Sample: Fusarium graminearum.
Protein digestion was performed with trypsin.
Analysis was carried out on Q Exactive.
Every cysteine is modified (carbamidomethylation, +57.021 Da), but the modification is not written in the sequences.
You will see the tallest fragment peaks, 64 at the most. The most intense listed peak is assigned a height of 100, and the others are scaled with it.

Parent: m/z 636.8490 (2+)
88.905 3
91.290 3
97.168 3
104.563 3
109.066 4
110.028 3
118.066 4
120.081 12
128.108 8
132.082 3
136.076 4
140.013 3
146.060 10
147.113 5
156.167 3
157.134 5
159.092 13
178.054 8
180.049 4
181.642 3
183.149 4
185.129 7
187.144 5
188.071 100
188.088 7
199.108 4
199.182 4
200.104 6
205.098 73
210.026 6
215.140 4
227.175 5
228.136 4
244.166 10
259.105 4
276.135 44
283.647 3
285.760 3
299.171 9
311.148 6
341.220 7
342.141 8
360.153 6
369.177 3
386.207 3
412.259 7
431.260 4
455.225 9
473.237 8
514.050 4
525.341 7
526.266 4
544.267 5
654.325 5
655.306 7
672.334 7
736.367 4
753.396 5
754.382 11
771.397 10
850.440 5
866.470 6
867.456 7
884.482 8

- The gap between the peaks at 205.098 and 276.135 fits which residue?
  Between the peaks lies a gap of 71.037, matching alanine (A), for which the residue mass is 71.037.

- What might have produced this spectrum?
  SGNTLAQVLIAW (firm)

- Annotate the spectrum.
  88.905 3 ?
91.290 3 ?
97.168 3 ?
104.563 3 ?
109.066 4 ?
110.028 3 ?
118.066 4 ?
120.081 12 ?
128.108 8 ?
132.082 3 ?
136.076 4 ?
140.013 3 ?
146.060 10 ?
147.113 5 ?
156.167 3 ?
157.134 5 int LA-CO
159.092 13 Imm-W
178.054 8 ?
180.049 4 ?
181.642 3 ?
183.149 4 ?
185.129 7 int LA
187.144 5 int TL-CO
188.071 100 ?
188.088 7 ?
199.108 4 ?
199.182 4 int LI-CO
200.104 6 int AQ
205.098 73 y_1
210.026 6 ?
215.140 4 int TL
227.175 5 int LI
228.136 4 int QV
244.166 10 ?
259.105 4 b_3
276.135 44 y_2
283.647 3 ?
285.760 3 ?
299.171 9 int AQV
311.148 6 ?
341.220 7 int QVL
342.141 8 b_4-H2O
360.153 6 b_4
369.177 3 ?
386.207 3 int GNTL
412.259 7 int LAQV
431.260 4 ?
455.225 9 b_5-H2O
473.237 8 b_5
514.050 4 ?
525.341 7 ?
526.266 4 b_6-H2O
544.267 5 ?
654.325 5 b_7-H2O
655.306 7 b_7-NH3
672.334 7 b_7
736.367 4 ?
753.396 5 b_8-H2O
754.382 11 b_8-NH3
771.397 10 b_8
850.440 5 ?
866.470 6 b_9-H2O
867.456 7 b_9-NH3
884.482 8 b_9

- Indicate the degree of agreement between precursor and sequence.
  Calculated m/z 636.8510 implies an error of -3.1 ppm.

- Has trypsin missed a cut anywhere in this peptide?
  Zero missed sites.

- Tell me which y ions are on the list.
  y1 and y2.